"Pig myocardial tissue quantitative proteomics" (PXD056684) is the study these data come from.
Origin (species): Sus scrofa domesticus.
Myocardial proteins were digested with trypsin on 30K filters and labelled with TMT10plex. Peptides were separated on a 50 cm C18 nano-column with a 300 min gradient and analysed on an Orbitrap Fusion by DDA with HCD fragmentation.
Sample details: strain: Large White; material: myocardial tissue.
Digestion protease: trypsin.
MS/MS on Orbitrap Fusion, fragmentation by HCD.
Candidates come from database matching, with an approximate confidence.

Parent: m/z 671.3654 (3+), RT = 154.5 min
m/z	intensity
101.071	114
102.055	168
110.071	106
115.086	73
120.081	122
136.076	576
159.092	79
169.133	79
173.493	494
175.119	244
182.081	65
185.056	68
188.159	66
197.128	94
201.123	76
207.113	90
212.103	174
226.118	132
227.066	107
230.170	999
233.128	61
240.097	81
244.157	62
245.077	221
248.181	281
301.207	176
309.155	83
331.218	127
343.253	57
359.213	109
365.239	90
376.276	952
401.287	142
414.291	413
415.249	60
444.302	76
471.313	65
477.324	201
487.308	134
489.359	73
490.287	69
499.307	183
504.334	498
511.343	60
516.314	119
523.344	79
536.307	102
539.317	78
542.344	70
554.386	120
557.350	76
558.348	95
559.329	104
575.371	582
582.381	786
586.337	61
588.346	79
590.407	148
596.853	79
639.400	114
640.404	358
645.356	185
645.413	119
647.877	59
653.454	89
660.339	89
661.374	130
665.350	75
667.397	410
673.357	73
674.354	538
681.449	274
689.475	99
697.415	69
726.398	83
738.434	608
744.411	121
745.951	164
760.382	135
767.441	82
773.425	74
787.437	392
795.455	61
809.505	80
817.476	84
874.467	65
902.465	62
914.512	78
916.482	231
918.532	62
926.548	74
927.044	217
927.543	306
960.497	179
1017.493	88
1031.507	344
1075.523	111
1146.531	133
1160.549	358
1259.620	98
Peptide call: (+229.16)-ALPAVQQDSLDEDLIR
Confidence: confident
Chemical formula: C84[13C]4H147N22[15N]O30
Precursor mass error: -2.2 ppm
Explained intensity: 25%
Bonds covered: 13 of 15
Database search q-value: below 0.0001
Source protein: Ubiquitin-like modifier-activating enzyme 1 (UBA1, A0A0B8RZ10)
Protein positions: 369-384
Observed mass: 2011.074 Da
Peak annotations:
- imm Q, 101.07
- imm E, 102.06
- y1, 175.12
- intact tag, 230.17
- b1, 301.21
- y3, 401.29
- b2, 414.29
- b3, 511.34
- y4, 516.31
- a4, 554.39
- b4, 582.38
- y5, 645.36
- a5, 653.45
- b5, 681.45
- y6, 760.38
- b6, 809.51
- y8, 960.50
- y9, 1075.52